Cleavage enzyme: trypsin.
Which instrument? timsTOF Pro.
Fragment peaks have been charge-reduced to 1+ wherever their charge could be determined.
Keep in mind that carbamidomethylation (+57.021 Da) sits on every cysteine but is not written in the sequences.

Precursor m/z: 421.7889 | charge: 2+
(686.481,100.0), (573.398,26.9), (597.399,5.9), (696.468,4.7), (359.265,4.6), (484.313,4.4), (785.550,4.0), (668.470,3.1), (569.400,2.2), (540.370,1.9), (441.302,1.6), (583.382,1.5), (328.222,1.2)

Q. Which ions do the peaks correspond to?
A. 359.265 -> y3, 573.398 -> y4, 686.481 -> y5, 785.550 -> y6, 484.313 -> b4, 597.399 -> b5, 696.468 -> b6, 569.400 -> a5, 668.470 -> a6, 328.222 -> internal LK[hydroxyisobutyryl]

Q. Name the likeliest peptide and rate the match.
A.
1. GVLK[hydroxyisobutyryl]IVK (0.90)

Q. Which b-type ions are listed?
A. b4, b5 and b6.

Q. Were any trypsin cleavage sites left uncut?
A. No missed sites.

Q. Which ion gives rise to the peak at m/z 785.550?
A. That's y6 at m/z 785.550, in other words the last 6 residues (VLKIVK), charge 1+.

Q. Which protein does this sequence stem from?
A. Peptidyl-prolyl cis-trans isomerase FKBP5 (Fkbp5, Q64378), residues 32 to 38.